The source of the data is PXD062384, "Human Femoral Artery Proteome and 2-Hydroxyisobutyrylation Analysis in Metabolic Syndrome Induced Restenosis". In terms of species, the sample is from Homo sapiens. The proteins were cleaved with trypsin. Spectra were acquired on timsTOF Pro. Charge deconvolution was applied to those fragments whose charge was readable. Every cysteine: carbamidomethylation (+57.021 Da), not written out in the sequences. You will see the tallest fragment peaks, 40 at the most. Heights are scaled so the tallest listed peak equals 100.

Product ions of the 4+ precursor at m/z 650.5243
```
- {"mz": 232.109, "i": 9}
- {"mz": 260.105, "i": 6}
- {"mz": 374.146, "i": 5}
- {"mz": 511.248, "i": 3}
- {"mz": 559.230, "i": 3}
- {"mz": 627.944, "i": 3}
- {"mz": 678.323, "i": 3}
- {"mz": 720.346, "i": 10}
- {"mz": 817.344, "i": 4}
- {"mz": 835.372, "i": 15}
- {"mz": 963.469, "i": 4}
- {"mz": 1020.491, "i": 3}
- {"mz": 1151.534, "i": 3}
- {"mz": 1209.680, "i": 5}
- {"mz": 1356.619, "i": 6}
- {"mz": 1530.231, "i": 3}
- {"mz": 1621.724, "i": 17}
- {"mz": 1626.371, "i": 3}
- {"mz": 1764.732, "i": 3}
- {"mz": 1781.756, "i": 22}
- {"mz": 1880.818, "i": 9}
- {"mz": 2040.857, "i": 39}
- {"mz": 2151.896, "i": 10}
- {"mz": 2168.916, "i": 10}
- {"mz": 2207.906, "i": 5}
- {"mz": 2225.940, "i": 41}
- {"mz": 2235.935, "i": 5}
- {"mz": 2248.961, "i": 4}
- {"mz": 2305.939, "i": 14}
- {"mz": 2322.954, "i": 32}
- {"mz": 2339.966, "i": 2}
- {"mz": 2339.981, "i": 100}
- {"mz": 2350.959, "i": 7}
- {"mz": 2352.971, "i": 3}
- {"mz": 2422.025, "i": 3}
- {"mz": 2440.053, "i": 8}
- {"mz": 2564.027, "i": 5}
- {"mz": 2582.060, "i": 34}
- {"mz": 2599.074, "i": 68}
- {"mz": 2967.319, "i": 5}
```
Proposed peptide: CVNGQCVCHEGFMGKDCKEQR
Certainty: confident
Mods: only the fixed ones; Chemical formula: C102H163N35O35S5; Bond coverage: 13 of 20; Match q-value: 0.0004; From protein: Tenascin (TNC, P24821); Protein positions: 542-562; Organism: Homo sapiens; Observed mass: 2598.068 Da
Peaks accounted for:
y_5: 720.346
y_6 +D: 835.372
y_7 +K: 963.469
y_8 +G: 1020.491
y_9 +M: 1151.534
y_11++ +GF: 678.323
y_13 +HE: 1621.724
y_14 +C: 1781.756
y_15 +V: 1880.818
y_16 +C: 2040.857
y_17 +Q: 2168.916
y_18 +G: 2225.940
y_19 +N: 2339.981
b_2 +CV: 260.105
b_3 +N: 374.146
b_5 +GQ: 559.230
b_15: 1764.732
y_17-NH3: 2151.896
y_18-H2O: 2207.906
y_19-NH3: 2322.954
y_20-NH3: 2422.025
a_2: 232.109
precursor: 2599.074